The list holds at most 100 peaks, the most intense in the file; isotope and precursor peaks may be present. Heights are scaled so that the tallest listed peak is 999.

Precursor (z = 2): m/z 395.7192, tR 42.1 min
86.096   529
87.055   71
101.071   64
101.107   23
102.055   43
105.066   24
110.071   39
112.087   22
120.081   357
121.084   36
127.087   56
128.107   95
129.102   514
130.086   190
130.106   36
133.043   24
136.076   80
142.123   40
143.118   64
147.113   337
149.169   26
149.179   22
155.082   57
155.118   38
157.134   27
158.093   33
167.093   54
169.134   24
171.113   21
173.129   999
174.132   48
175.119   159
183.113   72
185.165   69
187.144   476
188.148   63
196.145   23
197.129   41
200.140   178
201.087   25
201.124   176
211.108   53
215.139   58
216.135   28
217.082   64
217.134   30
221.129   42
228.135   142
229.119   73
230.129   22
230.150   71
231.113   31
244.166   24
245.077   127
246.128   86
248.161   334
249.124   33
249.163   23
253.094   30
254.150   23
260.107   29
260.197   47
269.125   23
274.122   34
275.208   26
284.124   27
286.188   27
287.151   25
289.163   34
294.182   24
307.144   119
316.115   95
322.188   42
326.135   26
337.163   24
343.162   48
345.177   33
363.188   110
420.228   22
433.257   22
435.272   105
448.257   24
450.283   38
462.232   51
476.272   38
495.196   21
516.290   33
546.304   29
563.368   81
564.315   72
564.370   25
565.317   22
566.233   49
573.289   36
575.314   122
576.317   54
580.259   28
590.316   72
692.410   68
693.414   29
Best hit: SINLDTK (0.98)
Chemical formula: C33H59N9O13
Calculated monoisotopic mass: 789.4232 Da
Error: +0.8 ppm
Explained intensity: 45%
Cleavages seen: 5 of 6
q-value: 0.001
Species: Fusobacterium nucleatum
Observed mass: 789.424 Da
Residues whose order the peaks leave open: S1-I2
Identified fragments: 147.113 = y1, 248.161 = y2, 363.188 = y3, 476.272 = y4, 590.316 = y5, 201.124 = b2, 129.102 = y1-H2O, 130.086 = y1-NH3, 230.150 = y2-H2O, 345.177 = y3-H2O, 230.129 = y4-NH3(2+), 573.289 = y5-NH3, 287.151 = y5-NH3(2+), 183.113 = b2-H2O, 173.129 = a2, 343.162 = int. NLD, 86.096 = Imm-L/I, 87.055 = Imm-N, 101.107 = Imm-K, 130.106 = y1-H2O M+1, 174.132 = a2 M+1, 249.163 = y2 M+1

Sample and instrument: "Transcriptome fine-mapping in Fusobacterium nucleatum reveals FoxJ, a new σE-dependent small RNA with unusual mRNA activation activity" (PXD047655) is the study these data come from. The sample derives from Fusobacterium nucleatum subsp. nucleatum ATCC 23726. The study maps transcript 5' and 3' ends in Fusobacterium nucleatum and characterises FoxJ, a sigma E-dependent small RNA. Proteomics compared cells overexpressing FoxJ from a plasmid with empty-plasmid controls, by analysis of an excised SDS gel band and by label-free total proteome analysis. Experimental condition: strain: ATCC 23726; material: cells; genome: NZ_CP028109.1. Cleavage enzyme: trypsin. Recorded with HCD fragmentation (instrument: Orbitrap Fusion).